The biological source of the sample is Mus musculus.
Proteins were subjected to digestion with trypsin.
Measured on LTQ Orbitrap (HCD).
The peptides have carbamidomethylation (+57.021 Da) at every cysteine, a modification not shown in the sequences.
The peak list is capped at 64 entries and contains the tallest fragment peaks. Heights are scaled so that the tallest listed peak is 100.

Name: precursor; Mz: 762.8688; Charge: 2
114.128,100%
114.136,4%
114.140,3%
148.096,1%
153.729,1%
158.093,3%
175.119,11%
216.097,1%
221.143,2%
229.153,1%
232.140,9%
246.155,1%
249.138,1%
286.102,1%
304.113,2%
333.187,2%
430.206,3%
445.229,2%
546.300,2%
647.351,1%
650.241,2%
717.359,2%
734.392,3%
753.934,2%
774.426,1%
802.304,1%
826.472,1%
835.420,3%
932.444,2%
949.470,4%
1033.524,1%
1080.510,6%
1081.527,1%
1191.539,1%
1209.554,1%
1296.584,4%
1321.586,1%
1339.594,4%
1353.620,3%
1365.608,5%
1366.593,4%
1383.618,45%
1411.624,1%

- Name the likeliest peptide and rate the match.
  - [Dimethyl]-LSSEMNTSTVNSAR | 90%

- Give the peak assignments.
  114.13 (a1); 158.09 (y1-NH3); 175.12 (y1); 216.10 (int. NT); 229.15 (b2); 246.16 (y2); 286.10 (int. SSE-H2O); 304.11 (int. SSE); 333.19 (y3); 430.21 (y4-NH3); 445.23 (b4); 546.30 (y5); 647.35 (y6); 717.36 (y7-NH3); 835.42 (y8); 932.44 (y9-NH3); 949.47 (y9); 1080.51 (y10); 1191.54 (y11-H2O); 1209.55 (y11); 1296.58 (y12); 1365.61 (y13-H2O); 1366.59 (y13-NH3); 1383.62 (y13)

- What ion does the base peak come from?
  m/z 114.128 represents a1, namely the first residue (L), charge 1+, minus CO.

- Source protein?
  Lamin-B1 (Lmnb1, P14733), residues 278 to 291.

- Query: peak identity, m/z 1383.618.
  m/z 1383.618 corresponds to y13, i.e. the last 13 residues (SSEMNTSTVNSAR), charge 1+.